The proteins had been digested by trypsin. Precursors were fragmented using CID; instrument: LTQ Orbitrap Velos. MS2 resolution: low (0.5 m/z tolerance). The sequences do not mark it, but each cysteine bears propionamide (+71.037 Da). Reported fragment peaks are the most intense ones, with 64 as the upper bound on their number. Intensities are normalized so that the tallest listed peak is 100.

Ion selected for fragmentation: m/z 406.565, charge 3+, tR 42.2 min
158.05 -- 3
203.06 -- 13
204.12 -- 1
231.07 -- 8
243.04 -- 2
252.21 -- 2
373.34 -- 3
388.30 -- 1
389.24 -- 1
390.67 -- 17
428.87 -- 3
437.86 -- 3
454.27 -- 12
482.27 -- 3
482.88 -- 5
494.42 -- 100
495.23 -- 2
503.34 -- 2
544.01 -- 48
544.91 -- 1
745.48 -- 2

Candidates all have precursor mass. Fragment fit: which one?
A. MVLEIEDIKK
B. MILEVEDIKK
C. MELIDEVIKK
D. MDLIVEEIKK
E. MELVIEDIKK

MVLEIEDIKK, labeled A. b and y ions matched in the spectrum: 9 for A, 4 for B, 2 for C, 4 for D and 6 for E.

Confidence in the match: 0.99
Peak annotations: 494.42: y8^2, 544.01: y9^2, 203.06: a2, 231.07: b2, 373.34: y6^2, 437.86: y7^2, 428.87: y7-H2O^2, 745.48: y6, 503.34: y4, 388.30: y3